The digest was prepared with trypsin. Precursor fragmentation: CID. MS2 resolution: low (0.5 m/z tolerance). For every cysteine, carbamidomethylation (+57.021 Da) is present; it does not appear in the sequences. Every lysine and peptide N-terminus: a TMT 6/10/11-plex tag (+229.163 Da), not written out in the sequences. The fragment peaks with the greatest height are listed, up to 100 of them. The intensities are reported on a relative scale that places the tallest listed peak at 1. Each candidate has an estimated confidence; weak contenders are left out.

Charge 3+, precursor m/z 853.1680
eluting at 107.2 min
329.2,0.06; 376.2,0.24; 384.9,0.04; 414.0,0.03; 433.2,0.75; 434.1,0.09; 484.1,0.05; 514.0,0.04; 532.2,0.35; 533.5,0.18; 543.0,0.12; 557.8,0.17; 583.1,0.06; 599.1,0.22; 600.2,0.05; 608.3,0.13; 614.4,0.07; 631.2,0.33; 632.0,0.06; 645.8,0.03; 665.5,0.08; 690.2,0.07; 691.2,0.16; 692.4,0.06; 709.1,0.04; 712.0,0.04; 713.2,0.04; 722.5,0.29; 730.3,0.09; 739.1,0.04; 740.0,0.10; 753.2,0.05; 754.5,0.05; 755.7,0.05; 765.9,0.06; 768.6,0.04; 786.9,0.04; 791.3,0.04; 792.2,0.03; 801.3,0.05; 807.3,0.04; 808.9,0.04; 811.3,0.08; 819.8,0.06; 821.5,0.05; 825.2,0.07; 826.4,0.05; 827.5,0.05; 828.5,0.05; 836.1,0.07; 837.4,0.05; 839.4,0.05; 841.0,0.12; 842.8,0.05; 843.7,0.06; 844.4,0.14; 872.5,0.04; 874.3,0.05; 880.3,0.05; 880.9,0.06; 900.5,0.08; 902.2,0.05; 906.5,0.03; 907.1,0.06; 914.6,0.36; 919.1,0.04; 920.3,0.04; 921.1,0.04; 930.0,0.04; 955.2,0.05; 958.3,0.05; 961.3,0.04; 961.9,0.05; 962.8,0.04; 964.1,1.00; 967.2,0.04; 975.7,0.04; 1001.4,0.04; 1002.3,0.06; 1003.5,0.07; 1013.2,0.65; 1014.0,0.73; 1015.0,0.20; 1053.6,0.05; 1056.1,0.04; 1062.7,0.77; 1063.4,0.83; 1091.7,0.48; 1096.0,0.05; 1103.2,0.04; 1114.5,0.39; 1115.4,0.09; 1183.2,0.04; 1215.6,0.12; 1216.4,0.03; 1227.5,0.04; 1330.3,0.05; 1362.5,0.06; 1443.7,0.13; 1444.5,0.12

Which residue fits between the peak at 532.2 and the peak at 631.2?
gap=99.0; residue=valine (V); residue mass=99.1

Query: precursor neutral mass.
Result 2556.482 Da; calc: (m/z − 1.00728) × 3.

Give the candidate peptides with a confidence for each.
VPDVLFTTIDLPTDAVVVGK 0.99

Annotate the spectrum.
964.1  b16^2
1063.4  b18^2
433.2  y2
1014.0  b17^2
1091.7  b19^2
1114.5  y9
914.6  b15^2
532.2  y3
631.2  y4
722.5  b11^2
376.2  y1
557.8  y9^2
608.3  b9^2
1443.7  b11
1444.5  b11 isotope
1215.6  b9
730.3  y5
1115.4  y9 isotope
434.1  y2 isotope
665.5  b10^2
900.5  b6
632.0  y4 isotope
329.2  b1
1227.5  y10
1001.4  b7
1216.4  b9 isotope

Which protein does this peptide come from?
C2 domain-containing protein 5 (C2cd5, Q7TPS5), residues 491 to 510.

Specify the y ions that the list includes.
y1, y2, y3, y4, y5, y9 and y10.

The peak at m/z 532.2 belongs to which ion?
Ion y3 is the peak at m/z 532.2: the last 3 residues (VGK), charge 1+.